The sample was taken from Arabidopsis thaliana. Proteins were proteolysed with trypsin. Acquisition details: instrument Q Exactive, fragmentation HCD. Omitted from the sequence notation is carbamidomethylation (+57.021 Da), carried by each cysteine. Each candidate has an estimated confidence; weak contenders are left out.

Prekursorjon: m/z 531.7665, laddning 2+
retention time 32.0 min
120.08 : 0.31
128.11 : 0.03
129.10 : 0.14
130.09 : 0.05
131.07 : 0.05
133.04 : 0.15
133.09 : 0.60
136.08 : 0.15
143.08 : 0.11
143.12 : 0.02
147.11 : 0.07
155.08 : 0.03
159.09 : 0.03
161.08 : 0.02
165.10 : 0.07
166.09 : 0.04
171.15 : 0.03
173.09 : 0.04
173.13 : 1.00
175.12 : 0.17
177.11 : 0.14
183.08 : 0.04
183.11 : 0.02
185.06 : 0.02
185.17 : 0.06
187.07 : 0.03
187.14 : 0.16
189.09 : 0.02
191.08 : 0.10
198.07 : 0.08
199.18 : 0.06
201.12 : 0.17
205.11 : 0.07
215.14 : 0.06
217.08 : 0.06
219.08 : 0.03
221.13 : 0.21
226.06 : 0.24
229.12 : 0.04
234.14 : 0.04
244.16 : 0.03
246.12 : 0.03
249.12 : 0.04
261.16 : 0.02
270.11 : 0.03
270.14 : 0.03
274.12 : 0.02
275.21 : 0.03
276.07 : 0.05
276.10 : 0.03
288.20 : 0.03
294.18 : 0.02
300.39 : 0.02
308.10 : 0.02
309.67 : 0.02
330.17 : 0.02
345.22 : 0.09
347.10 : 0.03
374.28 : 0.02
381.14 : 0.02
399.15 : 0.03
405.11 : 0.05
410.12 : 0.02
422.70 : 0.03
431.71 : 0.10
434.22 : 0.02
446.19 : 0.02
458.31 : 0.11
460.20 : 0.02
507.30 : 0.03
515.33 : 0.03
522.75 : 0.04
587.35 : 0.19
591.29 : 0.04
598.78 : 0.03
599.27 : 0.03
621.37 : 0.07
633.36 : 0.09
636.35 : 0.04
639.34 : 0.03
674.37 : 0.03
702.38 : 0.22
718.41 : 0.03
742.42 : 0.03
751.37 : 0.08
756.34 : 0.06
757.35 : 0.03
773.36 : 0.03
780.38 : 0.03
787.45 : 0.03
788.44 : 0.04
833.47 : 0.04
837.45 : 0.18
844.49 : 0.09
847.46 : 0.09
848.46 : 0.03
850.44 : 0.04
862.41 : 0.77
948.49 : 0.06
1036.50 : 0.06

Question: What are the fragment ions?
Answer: imm(C(cam)) at 133.04 | a2 at 173.13 | y1 at 175.12 | b2-18 at 183.11 | b2 at 201.12 | y2 at 288.20 | y5(2+) at 294.18 | y3 at 345.22 | internal CDE at 405.11 | y7-18(2+) at 422.70 | y7(2+) at 431.71 | y4 at 458.31 | y5 at 587.35 | y6 at 702.38 | y7 at 862.41

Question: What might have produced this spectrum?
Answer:
#1 SICDELGIR | 0.99

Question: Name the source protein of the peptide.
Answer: Pyridoxal reductase, chloroplastic (PLR1, Q56Y42), residues 239 to 247 (not unique: other genes encoding it, 2).

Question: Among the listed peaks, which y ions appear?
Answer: y1, y2, y3, y4, y5, y6 and y7.

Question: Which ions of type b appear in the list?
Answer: b2.